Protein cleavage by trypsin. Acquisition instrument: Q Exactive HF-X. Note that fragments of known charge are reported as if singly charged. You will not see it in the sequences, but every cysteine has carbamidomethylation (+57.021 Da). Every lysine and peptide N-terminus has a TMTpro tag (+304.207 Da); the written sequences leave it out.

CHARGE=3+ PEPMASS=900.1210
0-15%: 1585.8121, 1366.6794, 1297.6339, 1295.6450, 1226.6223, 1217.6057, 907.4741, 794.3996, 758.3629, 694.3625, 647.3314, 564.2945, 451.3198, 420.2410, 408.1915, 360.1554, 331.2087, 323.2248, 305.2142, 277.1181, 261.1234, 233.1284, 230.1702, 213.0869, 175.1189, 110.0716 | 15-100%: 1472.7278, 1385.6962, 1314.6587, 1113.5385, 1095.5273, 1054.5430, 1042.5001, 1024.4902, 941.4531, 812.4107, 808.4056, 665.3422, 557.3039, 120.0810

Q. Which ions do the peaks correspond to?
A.
110.0716 immonium H
120.0810 immonium F
175.1189 y1
233.1284 internal PY-CO
261.1234 internal PY
277.1181 internal FE
305.2142 whole tag
331.2087 y3
408.1915 internal PYF
420.2410 b1
557.3039 y5
564.2945 b3
647.3314 b4-H2O
665.3422 b4
694.3625 y6
758.3629 internal PYFVNH
794.3996 b5-H2O
808.4056 y7
812.4107 b5
907.4741 y8
941.4531 b6
1024.4902 b7-H2O
1042.5001 b7
1054.5430 y9
1095.5273 b8-H2O
1113.5385 b8
1217.6057 y10
1226.6223 b9
1295.6450 b10-H2O
1297.6339 y11-NH3
1314.6587 y11
1366.6794 b11-H2O
1385.6962 y12
1472.7278 y13
1585.8121 y14

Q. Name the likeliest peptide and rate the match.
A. DGSTFETALSAPYFVNHPEVGR - 99%

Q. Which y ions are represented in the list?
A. y1, y3, y5, y6, y7, y8, y9, y10, y11, y12, y13 and y14.

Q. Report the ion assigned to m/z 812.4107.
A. The ion at m/z 812.4107 is b5, corresponding to the first 5 residues (DGSTF), charge 1+.